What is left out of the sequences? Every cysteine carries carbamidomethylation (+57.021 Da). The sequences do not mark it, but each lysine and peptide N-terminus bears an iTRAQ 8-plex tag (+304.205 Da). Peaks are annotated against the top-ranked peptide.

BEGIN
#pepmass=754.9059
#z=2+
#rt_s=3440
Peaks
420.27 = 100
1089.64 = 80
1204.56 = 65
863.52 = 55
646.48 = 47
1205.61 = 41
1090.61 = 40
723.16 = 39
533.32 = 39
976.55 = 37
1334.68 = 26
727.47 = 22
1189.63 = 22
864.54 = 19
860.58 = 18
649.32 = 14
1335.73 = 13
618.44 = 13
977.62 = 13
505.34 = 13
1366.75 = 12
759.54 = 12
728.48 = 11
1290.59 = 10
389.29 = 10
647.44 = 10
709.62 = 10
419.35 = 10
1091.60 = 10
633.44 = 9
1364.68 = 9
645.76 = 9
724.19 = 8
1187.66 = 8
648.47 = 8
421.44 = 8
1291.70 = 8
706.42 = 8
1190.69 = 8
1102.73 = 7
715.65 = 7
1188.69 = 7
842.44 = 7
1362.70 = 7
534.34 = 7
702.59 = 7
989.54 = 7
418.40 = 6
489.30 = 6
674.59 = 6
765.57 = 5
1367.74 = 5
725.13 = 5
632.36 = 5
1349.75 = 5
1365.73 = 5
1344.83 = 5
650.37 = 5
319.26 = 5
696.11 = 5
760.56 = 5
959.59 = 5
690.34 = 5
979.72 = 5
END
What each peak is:
y3: 418.40
b1: 420.27
b1 iso1: 421.44
y4: 489.30
a2: 505.34
b2: 533.32
b2 iso1: 534.34
a3: 618.44
y5-NH3: 632.36
b3: 646.48
b3 iso1: 647.44
y5: 649.32
y5 iso1: 650.37
b4: 759.54
b4 iso1: 760.56
b5-H2O: 842.44
b5: 860.58
y7: 863.52
y7 iso1: 864.54
y8-NH3: 959.59
y8: 976.55
y8 iso1: 977.62
y9: 1089.64
y9 iso1: 1090.61
b9: 1334.68
b9 iso1: 1335.73
Best candidate: DLLLTCAQDR, 99%
Backbone bonds with an ion: 8 of 9
From protein: Echinoderm microtubule-associated protein-like 4 (Eml4, A0A0G2K2Z0)

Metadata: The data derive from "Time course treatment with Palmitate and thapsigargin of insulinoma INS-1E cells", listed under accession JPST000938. Sample from Rattus rattus. Sample details: material: INS-1E insulinoma cells; strain: INS-1E. Digested with trypsin. The peptide ions were fragmented by CID; the mass spectrometer was LTQ Orbitrap Velos. Expect fragment mass errors of up to 0.5 m/z.